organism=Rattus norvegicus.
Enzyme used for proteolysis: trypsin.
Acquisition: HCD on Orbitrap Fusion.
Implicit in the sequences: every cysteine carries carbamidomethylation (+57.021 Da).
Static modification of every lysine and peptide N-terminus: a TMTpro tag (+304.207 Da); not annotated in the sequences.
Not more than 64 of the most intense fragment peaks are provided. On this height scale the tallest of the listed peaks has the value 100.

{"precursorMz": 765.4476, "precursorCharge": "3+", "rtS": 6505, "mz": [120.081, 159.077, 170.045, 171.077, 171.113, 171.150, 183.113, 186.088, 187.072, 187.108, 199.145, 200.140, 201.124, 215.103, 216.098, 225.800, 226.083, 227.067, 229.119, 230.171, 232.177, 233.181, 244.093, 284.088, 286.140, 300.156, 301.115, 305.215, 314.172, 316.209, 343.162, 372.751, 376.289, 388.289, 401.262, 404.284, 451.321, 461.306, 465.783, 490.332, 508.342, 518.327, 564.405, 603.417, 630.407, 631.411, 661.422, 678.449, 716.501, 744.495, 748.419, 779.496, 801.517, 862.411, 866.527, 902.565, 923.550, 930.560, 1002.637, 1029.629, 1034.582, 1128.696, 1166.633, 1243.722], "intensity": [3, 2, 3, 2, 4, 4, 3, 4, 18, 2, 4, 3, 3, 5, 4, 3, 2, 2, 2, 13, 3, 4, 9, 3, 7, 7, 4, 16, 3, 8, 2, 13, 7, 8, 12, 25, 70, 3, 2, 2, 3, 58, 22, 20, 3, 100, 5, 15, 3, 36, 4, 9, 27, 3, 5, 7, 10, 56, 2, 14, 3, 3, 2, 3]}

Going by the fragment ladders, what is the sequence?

The 3+ precursor ion, m/z 765.4476, has neutral mass 2293.321 Da.

y series, reading in from the C-terminus, initial value water plus a proton (19.018):
y1 451.321: +432.303 = K(+304.21)
y2 564.405: +113.084 = L/I
y3 678.449: +114.044 = N
y4 779.496: +101.047 = T
y5 866.527: +87.031 = S
y6 923.550: +57.023 = G
y8 1166.633: +243.083 = perhaps D + Q, or E + N, or G + W (order unknown)
Whole peptide (MH+) minus the last y ion: 1127.70 = a gap, left open

b series, N-terminal residue first, counted from a proton (1.007):
b1 404.284: +403.277 = V with the terminal +304.21
b2 518.327: +114.043 = N
b3 631.411: +113.084 = L/I
b4 744.495: +113.084 = L/I
b5 801.517: +57.022 = G
b6 930.560: +129.043 = E
b7 1029.629: +99.069 = V
b8 1128.696: +99.067 = V
b9 1243.722: +115.026 = D

From b 1243.722, y 923.550 and the neutral mass: 128.06 = Q

The peptide assignment is VNIIGEVVDQGSTNLK, for which the calculated mass is 2293.314 Da. The masses do not tell L from I, so that choice is not read from the ladders.

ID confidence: 99%
Identified fragments: 159.077 int. GE-CO; 171.113 int. IG; 171.150 int. VV-CO; 186.088 int. QG; 187.072 int. GE; 187.108 int. VD-CO; 199.145 int. VV; 201.124 int. EV-CO; 215.103 int. VD; 216.098 int. TN; 229.119 int. EV; 244.093 int. DQ; 286.140 int. GEV; 300.156 int. IGE; 301.115 int. DQG; 305.215 intact tag; 314.172 int. VVD; 343.162 int. VDQ; 376.289 a1; 404.284 b1; 451.321 y1; 490.332 a2; 518.327 b2; 564.405 y2; 603.417 a3; 631.411 b3; 661.422 y3-NH3; 678.449 y3; 716.501 a4; 744.495 b4; 779.496 y4; 801.517 b5; 866.527 y5; 902.565 a6; 923.550 y6; 930.560 b6; 1029.629 b7; 1034.582 y7-NH3; 1128.696 b8; 1166.633 y8; 1243.722 b9